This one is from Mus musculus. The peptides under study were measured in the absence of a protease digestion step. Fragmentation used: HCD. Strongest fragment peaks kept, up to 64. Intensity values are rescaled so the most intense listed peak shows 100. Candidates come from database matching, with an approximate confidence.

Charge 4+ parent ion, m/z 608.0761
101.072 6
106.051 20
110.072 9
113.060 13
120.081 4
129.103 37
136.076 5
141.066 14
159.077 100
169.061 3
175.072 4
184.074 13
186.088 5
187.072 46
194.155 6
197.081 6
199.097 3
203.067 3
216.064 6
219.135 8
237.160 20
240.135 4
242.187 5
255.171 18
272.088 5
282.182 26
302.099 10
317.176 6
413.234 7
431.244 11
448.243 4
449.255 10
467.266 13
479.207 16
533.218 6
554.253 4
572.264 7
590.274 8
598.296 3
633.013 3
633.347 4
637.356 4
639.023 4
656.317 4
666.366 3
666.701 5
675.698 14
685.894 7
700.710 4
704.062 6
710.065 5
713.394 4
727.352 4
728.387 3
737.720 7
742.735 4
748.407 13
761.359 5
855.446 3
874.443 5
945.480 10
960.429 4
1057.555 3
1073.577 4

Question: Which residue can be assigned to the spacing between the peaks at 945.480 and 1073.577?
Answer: A gap of 128.097 fits lysine (K), residue mass 128.095.

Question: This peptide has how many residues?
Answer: 23 residues long.

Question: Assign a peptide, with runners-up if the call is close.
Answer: DADSSVEKQVALLKALYGHGQIS [0.99]

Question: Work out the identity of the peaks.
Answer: a2 159.077; b2 187.072; y1 106.051; y21+++ 748.407; b3 302.099; y9 945.480; immonium H 110.072; y2 219.135; y13++ 685.894; b21+++ 737.720; immonium Q 101.072; y7 761.359; int(LK) 242.187; immonium Y 136.076; int(GQ) 186.088; y20+++ 710.065; y8 874.443; y10 1073.577; b9 960.429; int(SS) 175.072; y6 598.296; int(DS) 203.067; b2-H2O 169.061